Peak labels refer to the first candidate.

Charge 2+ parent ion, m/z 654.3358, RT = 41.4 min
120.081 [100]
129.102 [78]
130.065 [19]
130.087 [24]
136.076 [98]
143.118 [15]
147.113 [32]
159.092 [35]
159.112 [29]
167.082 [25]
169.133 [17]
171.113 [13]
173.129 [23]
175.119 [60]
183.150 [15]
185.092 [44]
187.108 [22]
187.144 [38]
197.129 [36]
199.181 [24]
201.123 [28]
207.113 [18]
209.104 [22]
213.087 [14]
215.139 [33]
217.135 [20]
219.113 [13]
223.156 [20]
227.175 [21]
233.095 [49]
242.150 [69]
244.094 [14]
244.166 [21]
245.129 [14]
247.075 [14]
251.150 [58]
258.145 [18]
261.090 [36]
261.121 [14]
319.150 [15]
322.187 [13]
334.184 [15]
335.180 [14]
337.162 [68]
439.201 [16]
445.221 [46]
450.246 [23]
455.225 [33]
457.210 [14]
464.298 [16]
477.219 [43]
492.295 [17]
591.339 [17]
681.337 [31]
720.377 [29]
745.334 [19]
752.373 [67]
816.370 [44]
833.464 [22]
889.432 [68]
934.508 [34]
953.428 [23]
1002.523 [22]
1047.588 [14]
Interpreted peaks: y1 +K = 147.113; y5 = 591.339; y6 +E = 720.377; y7 +L = 833.464; y8 +T = 934.508; y9 +I = 1047.588; b2 +EM = 261.090; y1-H2O = 129.102; y1-NH3 = 130.087; y2-H2O = 258.145; b4-H2O = 457.210; a2 = 233.095
Proposed peptide: EMITLETTLEK (leaning, 80%); something else (doubtful, 20%)
Precursor neutral mass: 1306.657 Da
Another precursor seems to contribute: GAILHAFEM[Oxidation]FR (2+, m/z 654.33): y1 = 175.119; b3 = 242.150; y2 = 322.187; b5 = 492.295; y5 = 745.334; y6 = 816.370; y7 = 953.428

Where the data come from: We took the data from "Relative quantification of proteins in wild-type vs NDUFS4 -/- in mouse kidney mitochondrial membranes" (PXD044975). Source species: Mus musculus. Experimental condition: material: kidney mitochondrial membranes; genotype: wild type; health: healthy; time: age 4-5 weeks. Digest: trypsin. The peptide ions were fragmented by HCD; the mass spectrometer was Q Exactive HF.